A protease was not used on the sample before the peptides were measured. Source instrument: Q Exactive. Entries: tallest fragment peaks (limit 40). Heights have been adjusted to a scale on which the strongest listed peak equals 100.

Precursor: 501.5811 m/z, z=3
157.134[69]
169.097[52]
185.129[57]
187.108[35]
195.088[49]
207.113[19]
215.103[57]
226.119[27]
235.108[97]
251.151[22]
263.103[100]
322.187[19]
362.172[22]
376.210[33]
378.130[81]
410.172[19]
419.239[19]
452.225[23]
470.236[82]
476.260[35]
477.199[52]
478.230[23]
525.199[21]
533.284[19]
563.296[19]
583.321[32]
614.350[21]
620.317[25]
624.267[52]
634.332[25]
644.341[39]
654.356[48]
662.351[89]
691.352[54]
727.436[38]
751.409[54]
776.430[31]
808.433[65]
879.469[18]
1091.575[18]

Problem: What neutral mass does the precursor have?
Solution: Applying (m/z − 1.00728) × 3 yields 1501.721 Da.

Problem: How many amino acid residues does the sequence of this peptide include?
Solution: It contains 15 residues.

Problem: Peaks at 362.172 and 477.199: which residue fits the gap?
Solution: With a residue mass of 115.027, aspartate (D) matches the gap of 115.027.

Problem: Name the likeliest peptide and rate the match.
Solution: VDFDFAGPAIHGSAV (confident)

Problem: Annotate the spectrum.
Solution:
187.108: a2
215.103: b2
226.119: int. AGP
322.187: int. AIH
362.172: b3
376.210: y8^2
378.130: int. DFD
410.172: int. FDF
419.239: int. PAIH
452.225: y5-H2O
470.236: y5
476.260: int. PAIHG
477.199: b4
525.199: int. DFDF
563.296: int. PAIHGS
583.321: y6
624.267: b5
654.356: y7
751.409: y8
808.433: y9
879.469: y10

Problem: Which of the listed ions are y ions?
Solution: y5, y6, y7, y8, y9 and y10.

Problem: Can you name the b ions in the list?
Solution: b2, b3, b4 and b5.